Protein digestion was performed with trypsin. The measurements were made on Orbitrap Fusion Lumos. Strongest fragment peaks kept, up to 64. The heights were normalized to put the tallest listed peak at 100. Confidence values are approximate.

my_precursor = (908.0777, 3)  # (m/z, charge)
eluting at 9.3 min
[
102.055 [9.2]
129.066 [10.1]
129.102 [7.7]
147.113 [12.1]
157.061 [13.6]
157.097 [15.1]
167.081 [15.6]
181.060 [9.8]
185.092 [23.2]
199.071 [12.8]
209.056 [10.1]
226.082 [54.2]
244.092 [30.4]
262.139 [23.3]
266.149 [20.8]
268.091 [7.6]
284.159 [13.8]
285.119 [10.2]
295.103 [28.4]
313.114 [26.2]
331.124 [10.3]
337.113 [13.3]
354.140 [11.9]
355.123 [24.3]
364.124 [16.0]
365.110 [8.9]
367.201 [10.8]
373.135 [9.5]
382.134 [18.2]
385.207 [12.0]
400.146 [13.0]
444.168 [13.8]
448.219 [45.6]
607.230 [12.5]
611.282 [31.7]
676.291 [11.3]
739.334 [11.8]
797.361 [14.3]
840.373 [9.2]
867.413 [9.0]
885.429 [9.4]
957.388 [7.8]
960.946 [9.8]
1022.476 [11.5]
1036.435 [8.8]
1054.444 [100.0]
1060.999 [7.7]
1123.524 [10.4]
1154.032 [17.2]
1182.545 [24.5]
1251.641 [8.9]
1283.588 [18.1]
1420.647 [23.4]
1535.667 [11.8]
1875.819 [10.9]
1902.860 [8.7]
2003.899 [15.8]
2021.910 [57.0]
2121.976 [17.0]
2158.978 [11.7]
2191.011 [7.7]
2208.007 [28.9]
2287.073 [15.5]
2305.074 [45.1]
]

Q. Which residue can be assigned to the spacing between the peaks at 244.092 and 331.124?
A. The spacing of 87.032 matches serine (S), whose residue mass is 87.032.

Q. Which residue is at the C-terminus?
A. K, that is, lysine.

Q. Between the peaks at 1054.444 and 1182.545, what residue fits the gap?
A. Subtraction gives 128.101, which matches the residue mass of lysine (K) (128.095).

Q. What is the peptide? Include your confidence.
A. ENSSPSVTSANLDHTKPC[Carbamidomethyl]WYWDK
Certainty: confident, 99%

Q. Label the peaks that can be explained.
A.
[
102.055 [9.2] a1
129.066 [10.1] unknown
129.102 [7.7] y1-H2O
147.113 [12.1] y1
157.061 [13.6] unknown
157.097 [15.1] SP-CO internal
167.081 [15.6] SP-H2O internal
181.060 [9.8] unknown
185.092 [23.2] SP internal
199.071 [12.8] unknown
209.056 [10.1] unknown
226.082 [54.2] b2-H2O
244.092 [30.4] b2
262.139 [23.3] y2
266.149 [20.8] PSV-H2O internal
268.091 [7.6] unknown
284.159 [13.8] PSV internal
285.119 [10.2] unknown
295.103 [28.4] unknown
313.114 [26.2] b3-H2O
331.124 [10.3] b3
337.113 [13.3] unknown
354.140 [11.9] DHT internal
355.123 [24.3] unknown
364.124 [16.0] unknown
365.110 [8.9] unknown
367.201 [10.8] unknown
373.135 [9.5] unknown
382.134 [18.2] unknown
385.207 [12.0] PSVT internal
400.146 [13.0] b4-H2O
444.168 [13.8] PC[Carbamidomethyl]W internal
448.219 [45.6] y3
607.230 [12.5] PC[Carbamidomethyl]WY internal
611.282 [31.7] y4
676.291 [11.3] unknown
739.334 [11.8] unknown
797.361 [14.3] y5
840.373 [9.2] unknown
867.413 [9.0] unknown
885.429 [9.4] unknown
957.388 [7.8] y6
960.946 [9.8] y15^2+
1022.476 [11.5] unknown
1036.435 [8.8] y7-H2O
1054.444 [100.0] y7
1060.999 [7.7] y17^2+
1123.524 [10.4] unknown
1154.032 [17.2] unknown
1182.545 [24.5] y8
1251.641 [8.9] unknown
1283.588 [18.1] y9
1420.647 [23.4] y10
1535.667 [11.8] y11
1875.819 [10.9] unknown
1902.860 [8.7] y15-H2O
2003.899 [15.8] y16-H2O
2021.910 [57.0] y16
2121.976 [17.0] unknown
2158.978 [11.7] unknown
2191.011 [7.7] y18-NH3
2208.007 [28.9] y18
2287.073 [15.5] y19-H2O
2305.074 [45.1] y19
]

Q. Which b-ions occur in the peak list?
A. b2 and b3.

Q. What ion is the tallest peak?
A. Identity of m/z 1054.444: y7 - the last 7 residues (PCWYWDK), charge 1+.

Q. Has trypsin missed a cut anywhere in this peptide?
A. No missed sites.

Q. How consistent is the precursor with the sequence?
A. Against the calculated m/z of 908.0783, the error is -0.6 ppm.